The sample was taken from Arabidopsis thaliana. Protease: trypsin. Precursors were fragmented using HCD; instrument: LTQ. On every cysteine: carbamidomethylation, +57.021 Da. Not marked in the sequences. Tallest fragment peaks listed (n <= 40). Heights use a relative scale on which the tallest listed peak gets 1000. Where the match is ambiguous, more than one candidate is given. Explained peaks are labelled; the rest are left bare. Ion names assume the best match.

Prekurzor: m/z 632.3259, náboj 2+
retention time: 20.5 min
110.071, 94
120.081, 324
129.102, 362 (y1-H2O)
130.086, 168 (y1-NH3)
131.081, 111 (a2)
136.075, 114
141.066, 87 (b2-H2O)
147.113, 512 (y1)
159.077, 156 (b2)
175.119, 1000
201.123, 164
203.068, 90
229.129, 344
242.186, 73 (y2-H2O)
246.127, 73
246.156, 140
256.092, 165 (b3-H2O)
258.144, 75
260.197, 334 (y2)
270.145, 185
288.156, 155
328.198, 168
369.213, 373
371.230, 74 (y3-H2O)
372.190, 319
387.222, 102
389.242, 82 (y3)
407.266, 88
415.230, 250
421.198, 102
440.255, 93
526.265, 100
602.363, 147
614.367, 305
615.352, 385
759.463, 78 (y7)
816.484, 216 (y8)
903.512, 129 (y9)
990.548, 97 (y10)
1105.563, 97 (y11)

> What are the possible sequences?
ASDSSGGTLVEIK
Chance of being right: 99%
Not ruled out: nothing close

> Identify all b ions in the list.
b2.